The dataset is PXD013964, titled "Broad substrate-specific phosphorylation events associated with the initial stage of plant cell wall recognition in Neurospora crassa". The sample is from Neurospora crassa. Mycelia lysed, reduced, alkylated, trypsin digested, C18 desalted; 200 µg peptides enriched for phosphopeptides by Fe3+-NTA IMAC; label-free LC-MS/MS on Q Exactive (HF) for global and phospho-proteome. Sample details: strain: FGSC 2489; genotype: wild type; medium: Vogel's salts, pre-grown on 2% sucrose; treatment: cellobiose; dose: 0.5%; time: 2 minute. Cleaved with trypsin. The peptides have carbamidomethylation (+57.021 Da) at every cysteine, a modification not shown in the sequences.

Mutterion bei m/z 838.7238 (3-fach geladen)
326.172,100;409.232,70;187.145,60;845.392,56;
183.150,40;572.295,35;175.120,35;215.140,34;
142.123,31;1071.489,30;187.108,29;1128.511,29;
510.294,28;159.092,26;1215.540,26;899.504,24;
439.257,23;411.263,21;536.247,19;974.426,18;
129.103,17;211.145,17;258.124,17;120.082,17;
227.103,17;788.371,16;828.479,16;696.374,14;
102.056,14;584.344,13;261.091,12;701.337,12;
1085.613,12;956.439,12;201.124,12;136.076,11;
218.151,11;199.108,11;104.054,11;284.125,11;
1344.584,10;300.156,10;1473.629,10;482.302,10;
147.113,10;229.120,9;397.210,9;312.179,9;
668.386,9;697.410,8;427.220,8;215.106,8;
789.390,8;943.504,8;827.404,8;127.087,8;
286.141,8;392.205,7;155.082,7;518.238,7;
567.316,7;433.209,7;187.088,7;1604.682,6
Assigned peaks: {"y1+": 175.120, "y2+": 312.179, "y3+": 409.232, "y4+": 572.295, "y5+": 701.337, "y6+": 788.371, "y7+": 845.392, "y9+": 1071.489, "y9++": 536.247, "y10+": 1128.511, "y11+": 1215.540, "y12+": 1344.584, "y13+": 1473.629, "y14+": 1604.682, "b2+": 215.140, "y3-NH3+": 392.205, "a2+": 187.145, "int GP-CO": 127.087, "int GP": 155.082, "int PL-CO": 183.150, "int TP": 199.108, "int LD-CO": 201.124, "int PL": 211.145, "int PE": 227.103, "int LD": 229.120, "int AW": 258.124, "int ME": 261.091, "int GPE": 284.125, "int DIA": 300.156, "int PLD": 326.172, "int TPLD": 427.220, "int PLDI": 439.257, "int PLDIA": 510.294, "int PLDIAW": 696.374, "Imm-E": 102.056, "Imm-M": 104.054, "Imm-Y": 136.076, "Imm-W": 159.092}
Best match: ITPLDIAWMEESGPEGSEYPHR
Posterior probability: 0.99
Calculated mass: 2513.1533 Da | Precursor error: -1.5 ppm | Cleavages seen: 14 of 21 | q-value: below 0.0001 | Protein's organism: Neurospora crassa | Observed mass: 2513.150 Da | Stretches of unproven order: I1-T2, P3-W8, P14-E15